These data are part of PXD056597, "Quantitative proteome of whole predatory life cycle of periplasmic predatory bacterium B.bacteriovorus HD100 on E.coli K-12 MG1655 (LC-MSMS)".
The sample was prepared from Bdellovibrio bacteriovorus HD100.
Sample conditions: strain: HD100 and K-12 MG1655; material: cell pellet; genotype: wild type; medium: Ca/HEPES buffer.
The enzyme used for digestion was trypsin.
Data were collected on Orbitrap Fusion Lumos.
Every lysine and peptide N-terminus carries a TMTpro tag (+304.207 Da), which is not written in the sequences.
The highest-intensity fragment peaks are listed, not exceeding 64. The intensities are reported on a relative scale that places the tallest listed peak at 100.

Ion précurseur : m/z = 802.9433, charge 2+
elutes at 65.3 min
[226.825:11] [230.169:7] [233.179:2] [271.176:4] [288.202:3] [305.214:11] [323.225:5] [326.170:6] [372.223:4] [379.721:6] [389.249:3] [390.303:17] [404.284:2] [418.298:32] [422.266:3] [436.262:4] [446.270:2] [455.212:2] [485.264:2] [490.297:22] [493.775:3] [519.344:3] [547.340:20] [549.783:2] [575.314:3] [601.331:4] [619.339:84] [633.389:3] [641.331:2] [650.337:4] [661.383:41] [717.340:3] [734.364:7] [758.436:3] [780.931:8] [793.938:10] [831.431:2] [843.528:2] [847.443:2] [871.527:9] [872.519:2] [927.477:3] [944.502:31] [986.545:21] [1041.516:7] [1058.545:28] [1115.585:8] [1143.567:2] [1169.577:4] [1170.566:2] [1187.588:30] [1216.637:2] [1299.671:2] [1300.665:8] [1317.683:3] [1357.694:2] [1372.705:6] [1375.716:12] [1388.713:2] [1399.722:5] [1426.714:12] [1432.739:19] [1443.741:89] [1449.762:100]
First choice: IENPIDETTLR
Assignment confidence: confident
Chemical formula: C63[13C]7H118N16[15N]2O24
Calculated monoisotopic mass: 1603.8742 Da
Matched intensity: 58%
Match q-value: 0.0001
Species: Bdellovibrio bacteriovorus
Measured neutral mass: 1603.872 Da
Residues the ladder does not order: L10-R11
Fragment matches:
* 619.339 = y5
* 661.383 = b3
* 418.298 = b1
* 944.502 = y8
* 1187.588 = y10
* 1058.545 = y9
* 490.297 = y4
* 986.545 = b6
* 547.340 = b2
* 390.303 = a1
* 305.214 = whole tag
* 793.938 = precursor-H2O++
* 871.527 = b5
* 1300.665 = b9-NH3
* 1115.585 = b7
* 734.364 = y6
* 1041.516 = y9-NH3
* 326.170 = int. PID
* 1169.577 = y10-H2O
* 271.176 = y2-NH3
* 601.331 = y5-H2O
* 372.223 = y3-NH3
* 519.344 = a2
* 389.249 = y3
* 927.477 = y8-NH3
* 288.202 = y2
* 1317.683 = b9
* 717.340 = y6-NH3
* 633.389 = a3
* 758.436 = b4
* 1299.671 = b9-H2O
* 1170.566 = y10-NH3
* 843.528 = a5
* 1216.637 = b8
* 455.212 = int. PIDE
* 847.443 = y7